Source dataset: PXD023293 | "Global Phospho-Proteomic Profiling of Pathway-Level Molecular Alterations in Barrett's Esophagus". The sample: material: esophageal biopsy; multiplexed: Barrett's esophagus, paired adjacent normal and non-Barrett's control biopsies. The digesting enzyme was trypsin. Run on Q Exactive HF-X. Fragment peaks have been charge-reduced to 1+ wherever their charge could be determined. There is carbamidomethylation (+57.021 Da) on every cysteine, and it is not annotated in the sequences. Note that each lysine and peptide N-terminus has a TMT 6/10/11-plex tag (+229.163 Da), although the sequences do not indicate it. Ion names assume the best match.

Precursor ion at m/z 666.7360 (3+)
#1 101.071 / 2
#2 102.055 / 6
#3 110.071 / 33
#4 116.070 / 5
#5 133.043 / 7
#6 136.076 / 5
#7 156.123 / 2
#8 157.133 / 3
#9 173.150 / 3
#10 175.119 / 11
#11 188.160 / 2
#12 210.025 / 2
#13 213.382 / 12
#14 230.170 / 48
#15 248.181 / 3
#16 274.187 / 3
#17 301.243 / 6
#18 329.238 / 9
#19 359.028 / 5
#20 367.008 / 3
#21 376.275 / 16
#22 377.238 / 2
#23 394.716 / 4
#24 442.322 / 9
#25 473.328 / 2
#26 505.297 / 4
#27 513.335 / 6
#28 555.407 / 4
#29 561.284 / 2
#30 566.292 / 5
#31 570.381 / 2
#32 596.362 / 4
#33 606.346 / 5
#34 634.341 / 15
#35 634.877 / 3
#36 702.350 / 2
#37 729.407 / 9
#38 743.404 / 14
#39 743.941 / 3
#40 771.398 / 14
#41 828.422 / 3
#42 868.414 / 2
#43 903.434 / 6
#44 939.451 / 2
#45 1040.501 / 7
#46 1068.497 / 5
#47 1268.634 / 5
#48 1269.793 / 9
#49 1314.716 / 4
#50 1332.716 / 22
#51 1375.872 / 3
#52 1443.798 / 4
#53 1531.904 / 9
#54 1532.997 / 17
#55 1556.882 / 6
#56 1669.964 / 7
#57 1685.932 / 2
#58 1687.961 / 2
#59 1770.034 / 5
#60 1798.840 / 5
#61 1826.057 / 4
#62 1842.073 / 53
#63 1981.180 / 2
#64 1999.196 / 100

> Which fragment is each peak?
101.071 is immonium Q, 102.055 is immonium E, 110.071 is immonium H, 230.170 is cleaved tag, 301.243 is a1, 329.238 is b1, 376.275 is y1, 442.322 is b2, 513.335 is y2, 555.407 is b3, 729.407 is y4, 1269.793 is b8, 1443.798 is y9, 1556.882 is y10, 1669.964 is y11

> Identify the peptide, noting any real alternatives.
{"VLLQGKGDSEHK": "confident"}